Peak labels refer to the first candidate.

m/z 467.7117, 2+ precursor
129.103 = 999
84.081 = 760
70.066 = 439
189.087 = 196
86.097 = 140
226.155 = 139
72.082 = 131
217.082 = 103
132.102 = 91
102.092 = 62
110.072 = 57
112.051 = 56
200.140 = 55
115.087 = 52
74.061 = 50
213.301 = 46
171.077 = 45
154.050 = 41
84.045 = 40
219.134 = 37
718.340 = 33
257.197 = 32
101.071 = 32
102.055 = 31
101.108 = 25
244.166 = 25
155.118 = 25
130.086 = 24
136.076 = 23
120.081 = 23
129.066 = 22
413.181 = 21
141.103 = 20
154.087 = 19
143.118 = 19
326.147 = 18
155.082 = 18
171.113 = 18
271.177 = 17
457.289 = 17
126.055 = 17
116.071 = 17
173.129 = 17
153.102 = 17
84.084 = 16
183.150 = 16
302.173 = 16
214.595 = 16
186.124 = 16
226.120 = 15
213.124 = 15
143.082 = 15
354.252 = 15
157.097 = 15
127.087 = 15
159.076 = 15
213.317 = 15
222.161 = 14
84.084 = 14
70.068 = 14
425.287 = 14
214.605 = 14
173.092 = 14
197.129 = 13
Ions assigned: y1 +I = 132.102; y2 +S = 219.134; y7 = 718.340; b2 +ES = 217.082; a1 = 102.055; a2 = 189.087; internal-NNP = 326.147; internal-SNNP = 413.181; immonium P = 70.066; immonium E-18 = 84.045; immonium L/I = 86.097
Peptide: ESSNNPSSI (0.35); or SETSHSSSL (0.25)
Precursor neutral mass: 933.409 Da

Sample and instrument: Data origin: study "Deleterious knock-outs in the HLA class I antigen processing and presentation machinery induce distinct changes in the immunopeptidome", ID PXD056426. organism=Homo sapiens. No protease digestion was performed before the peptides were measured. The instrument was Q Exactive HF, and the fragmentation method was HCD.